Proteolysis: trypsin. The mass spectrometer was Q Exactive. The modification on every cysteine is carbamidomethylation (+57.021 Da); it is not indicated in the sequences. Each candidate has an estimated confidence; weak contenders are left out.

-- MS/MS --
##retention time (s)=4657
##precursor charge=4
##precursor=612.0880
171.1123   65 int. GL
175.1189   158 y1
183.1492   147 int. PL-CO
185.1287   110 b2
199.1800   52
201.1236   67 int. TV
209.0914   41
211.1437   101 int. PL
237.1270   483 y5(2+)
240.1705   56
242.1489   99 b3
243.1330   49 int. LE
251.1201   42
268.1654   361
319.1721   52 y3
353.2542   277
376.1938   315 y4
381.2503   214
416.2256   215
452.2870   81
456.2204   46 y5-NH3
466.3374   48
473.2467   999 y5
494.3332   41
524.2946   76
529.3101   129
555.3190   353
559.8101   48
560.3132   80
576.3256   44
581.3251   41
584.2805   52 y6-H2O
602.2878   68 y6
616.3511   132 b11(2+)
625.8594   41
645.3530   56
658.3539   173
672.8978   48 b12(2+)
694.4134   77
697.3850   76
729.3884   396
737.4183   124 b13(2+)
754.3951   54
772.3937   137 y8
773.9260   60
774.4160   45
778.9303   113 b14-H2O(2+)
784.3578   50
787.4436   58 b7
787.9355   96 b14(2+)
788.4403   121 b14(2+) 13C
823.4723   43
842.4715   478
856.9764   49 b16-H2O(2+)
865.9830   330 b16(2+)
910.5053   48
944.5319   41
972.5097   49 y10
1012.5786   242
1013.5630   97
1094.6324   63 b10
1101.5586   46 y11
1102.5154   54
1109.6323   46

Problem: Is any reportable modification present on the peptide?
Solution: No modification to report.

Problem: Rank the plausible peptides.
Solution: IAGLFERPPLHLETVGLEPGSGR
Confidence: 99%

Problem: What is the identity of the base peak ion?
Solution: m/z: 473.2467 | Ion: y5 | Description: the last 5 residues (PGSGR), charge 1+

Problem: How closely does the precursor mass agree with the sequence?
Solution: The calculated m/z comes out at 612.0867, for an error of +2.2 ppm.

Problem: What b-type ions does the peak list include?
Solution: b2, b3, b7, b10, b11, b12, b13, b14 and b16.

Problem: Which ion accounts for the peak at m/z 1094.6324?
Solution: m/z 1094.6324, ion b10, the first 10 residues (IAGLFERPPL), charge 1+.